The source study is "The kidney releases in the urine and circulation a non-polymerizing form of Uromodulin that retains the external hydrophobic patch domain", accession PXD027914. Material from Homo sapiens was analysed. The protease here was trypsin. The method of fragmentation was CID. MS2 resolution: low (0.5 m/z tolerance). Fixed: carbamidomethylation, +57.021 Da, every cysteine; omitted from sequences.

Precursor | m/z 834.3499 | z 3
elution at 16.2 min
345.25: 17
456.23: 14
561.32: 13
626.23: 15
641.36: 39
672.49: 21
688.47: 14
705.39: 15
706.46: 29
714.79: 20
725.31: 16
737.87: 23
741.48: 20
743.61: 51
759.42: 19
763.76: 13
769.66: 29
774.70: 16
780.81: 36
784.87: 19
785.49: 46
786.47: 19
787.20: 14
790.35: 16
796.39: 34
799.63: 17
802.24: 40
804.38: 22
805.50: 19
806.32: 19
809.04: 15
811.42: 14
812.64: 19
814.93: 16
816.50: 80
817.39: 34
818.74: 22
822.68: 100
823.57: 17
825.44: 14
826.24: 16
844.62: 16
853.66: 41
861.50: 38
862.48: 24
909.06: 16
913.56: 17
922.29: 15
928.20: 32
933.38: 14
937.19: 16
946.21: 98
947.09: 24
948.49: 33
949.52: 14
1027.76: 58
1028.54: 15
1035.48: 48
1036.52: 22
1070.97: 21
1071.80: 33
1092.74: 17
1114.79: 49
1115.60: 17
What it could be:
* SGQSSYGQ(+0.98)HSSGSSQSSGYGQHGSR	40%
* SGQ(+0.98)SSYGQHSSGSSQSSGYGQHGSR	35%
* SGQSSYGQHSSGSSQ(+0.98)SSGYGQHGSR	15%
From protein: Filaggrin-2 (FLG2, Q5D862)
Measured neutral mass: 2500.028 Da
Fragment matches, taking the likeliest candidate: 456.23 y4; 641.36 y6; 804.38 y7; 861.50 y8; 948.49 y9; 1035.48 y10; 741.48 y15++; 784.87 y16++; 853.66 y17++; 946.21 y19++; 1027.76 y20++; 1071.80 y21++; 1114.79 y22++; 796.39 b8; 933.38 b9; 626.23 b13++ or y12++; 862.48 y8 iso1; 949.52 y9 iso1; 1036.52 y10 iso1